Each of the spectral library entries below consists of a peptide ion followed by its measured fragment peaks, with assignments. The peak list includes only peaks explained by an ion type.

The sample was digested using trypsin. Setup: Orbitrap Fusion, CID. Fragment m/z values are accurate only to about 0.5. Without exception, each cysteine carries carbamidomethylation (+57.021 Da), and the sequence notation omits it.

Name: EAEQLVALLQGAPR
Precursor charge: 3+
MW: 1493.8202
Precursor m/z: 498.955
# M/Z,Relative,Ion
272.3,41.4,y2
343.1,16.6,y3
400.2,100.0,y4
413.3,26.4,y8 2+
427.9,9.3,b8 2+
462.9,37.5,y9 2+
475.5,17.9,b9-H2O 2+
484.4,52.6,b9 2+
519.5,11.6,y10 2+
528.3,59.0,y5
529.4,16.3,y5 13C
548.6,14.0,b10 2+
576.8,10.5,b11 2+
612.4,48.2,b12 2+
670.3,44.5,b6
671.3,14.9,b6 13C
741.5,19.1,b7
825.5,8.4,y8
854.5,26.0,b8
855.5,9.7,b8 13C
967.5,9.4,b9
Estimated confidence: confident, 99%

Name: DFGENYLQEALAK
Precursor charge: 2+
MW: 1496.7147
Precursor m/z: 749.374
# M/Z,Relative,Ion
235.2,19.3,a2
263.1,21.1,b2
331.2,20.3,y3
402.4,18.1,y4
449.3,26.4,b4
531.3,48.2,y5
532.2,15.5,y5 13C
563.2,21.7,b5
618.6,47.0,y11 2+
659.4,91.5,y6
660.4,31.5,y6 13C
708.2,20.9,b6-H2O
726.3,54.2,b6
740.6,22.4,parent-H2O 2+
772.5,100.0,y7
773.4,29.6,y7 13C
822.3,14.2,b7-NH3
839.4,32.9,b7
935.4,56.2,y8
1049.6,69.6,y9
1050.5,28.8,y9 13C
1167.5,17.1,b10
1235.7,42.2,y11
1236.6,17.0,y11 13C
1280.5,25.4,b11
1281.7,15.8,b11 13C
1351.6,15.7,b12
Estimated confidence: confident, 99%